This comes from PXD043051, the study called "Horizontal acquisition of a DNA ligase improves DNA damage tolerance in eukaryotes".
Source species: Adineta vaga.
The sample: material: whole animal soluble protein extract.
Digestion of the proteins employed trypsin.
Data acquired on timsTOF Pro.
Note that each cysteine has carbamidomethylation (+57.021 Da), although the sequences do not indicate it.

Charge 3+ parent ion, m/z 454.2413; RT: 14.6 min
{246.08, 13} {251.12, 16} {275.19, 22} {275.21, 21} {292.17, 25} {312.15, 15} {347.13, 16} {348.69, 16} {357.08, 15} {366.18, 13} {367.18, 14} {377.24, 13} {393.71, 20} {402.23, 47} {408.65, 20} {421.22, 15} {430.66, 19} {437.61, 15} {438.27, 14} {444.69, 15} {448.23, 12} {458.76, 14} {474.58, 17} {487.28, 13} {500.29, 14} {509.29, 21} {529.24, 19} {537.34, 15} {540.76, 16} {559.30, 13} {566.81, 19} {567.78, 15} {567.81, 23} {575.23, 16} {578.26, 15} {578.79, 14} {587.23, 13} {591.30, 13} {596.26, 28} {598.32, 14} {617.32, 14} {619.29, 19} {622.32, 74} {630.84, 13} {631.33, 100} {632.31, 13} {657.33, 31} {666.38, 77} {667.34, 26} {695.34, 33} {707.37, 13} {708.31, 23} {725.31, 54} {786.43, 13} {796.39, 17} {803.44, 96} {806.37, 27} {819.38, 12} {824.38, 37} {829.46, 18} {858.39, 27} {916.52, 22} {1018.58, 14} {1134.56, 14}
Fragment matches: 438.27 y3; 666.38 y5; 803.44 y6; 402.23 y6++; 916.52 y7; 458.76 y7++; 509.29 y8++; 566.81 y9++; 631.33 y10++; 421.22 y10+++; 695.34 b6; 393.71 y6-NH3++; 500.29 y8-H2O++; 622.32 y10-H2O++; 667.34 a6; 448.23 precursor-H2O+++; 366.18 int IHD
Call: VEDTIHDIYKK
How sure: secure
Lower-ranked matches: none close
PTMs: none
Elemental formula: C61H97N15O20
Calculated monoisotopic mass: 1359.7034 Da
Precursor error: -1.0 ppm
Matched intensity: 42%
Bonds covered: 7 of 10
Precursor neutral mass: 1359.702 Da